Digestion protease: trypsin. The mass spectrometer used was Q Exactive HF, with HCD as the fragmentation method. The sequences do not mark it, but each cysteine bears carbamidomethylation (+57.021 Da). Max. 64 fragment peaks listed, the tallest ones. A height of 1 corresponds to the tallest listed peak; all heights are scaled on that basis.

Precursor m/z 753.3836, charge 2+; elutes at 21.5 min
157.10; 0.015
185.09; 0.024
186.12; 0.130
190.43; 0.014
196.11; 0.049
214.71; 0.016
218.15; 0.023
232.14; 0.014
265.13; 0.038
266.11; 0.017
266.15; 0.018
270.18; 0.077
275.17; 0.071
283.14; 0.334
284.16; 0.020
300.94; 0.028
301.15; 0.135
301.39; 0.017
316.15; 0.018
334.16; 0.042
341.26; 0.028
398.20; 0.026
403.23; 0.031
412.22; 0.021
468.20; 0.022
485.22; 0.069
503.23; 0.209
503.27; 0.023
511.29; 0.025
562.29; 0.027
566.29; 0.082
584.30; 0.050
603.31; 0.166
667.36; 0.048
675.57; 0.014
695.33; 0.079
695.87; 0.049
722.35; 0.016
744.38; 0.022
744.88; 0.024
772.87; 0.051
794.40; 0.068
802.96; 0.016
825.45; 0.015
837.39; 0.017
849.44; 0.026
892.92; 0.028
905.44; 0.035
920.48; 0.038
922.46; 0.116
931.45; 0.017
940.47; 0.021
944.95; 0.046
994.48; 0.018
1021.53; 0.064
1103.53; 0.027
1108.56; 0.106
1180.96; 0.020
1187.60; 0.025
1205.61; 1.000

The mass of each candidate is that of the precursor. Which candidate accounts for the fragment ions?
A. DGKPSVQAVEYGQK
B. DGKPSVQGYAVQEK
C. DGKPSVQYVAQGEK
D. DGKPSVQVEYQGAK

Option D.

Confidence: confident
Explained peaks:
1205.61	y11
283.14	b3-H2O
603.31	y11++
301.15	b3
186.12	int. GK
922.46	y8
1108.56	y10
566.29	y5
695.33	y6
275.17	y3
794.40	y7
1021.53	y9
584.30	b6
695.87	y13++
667.36	y12++
905.44	y8-NH3
403.23	y4
1103.53	b10
398.20	b4
1187.60	y11-H2O
511.29	int. PSVQV
185.09	int. PS
744.88	prec-H2O++ iso1
218.15	y2
744.38	prec-H2O++
940.47	b9
412.22	int. PSVQ
284.16	int. PSV
266.15	int. PSV-H2O
157.10	int. PS-CO